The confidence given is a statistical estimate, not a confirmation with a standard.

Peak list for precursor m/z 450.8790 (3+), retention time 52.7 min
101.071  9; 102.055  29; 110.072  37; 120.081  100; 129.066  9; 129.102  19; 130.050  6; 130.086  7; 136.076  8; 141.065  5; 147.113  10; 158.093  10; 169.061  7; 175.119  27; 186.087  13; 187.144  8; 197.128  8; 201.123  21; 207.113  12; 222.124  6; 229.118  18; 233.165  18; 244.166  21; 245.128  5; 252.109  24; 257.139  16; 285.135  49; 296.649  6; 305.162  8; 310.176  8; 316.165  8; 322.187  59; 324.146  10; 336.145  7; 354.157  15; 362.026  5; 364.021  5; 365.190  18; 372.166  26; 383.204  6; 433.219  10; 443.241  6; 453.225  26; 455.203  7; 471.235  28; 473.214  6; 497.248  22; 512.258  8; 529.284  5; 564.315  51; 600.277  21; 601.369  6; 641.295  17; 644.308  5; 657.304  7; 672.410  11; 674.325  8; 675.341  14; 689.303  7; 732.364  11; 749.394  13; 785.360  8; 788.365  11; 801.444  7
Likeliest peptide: SFHTFSFGGHLN, more likely than not, 80% or another sequence or form, less likely, 20%
Measured neutral mass: 1349.615 Da
Matched peaks: immonium H at 110.072, immonium F at 120.081, a2 at 207.113, y2-17 at 229.118, GGH internal at 252.109, b6^2 at 354.157, y3-18 at 365.190, b3 at 372.166, y3 at 383.204, b4-18 at 455.203, b4 at 473.214, y5 at 497.248, y6 at 644.308, b6-18 at 689.303

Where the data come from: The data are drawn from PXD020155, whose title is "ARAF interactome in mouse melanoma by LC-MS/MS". Sample from Mus musculus. Sample details: strain: NRAS-mutated mouse melanoma cells; material: cultured melanoma cells; medium: HAM F-12 with 10% fetal bovine serum; extract: anti-ARAF immunoprecipitation, on-bead tryptic digest. Proteins were proteolysed with trypsin. Data were collected with HCD fragmentation on Q Exactive HF-X.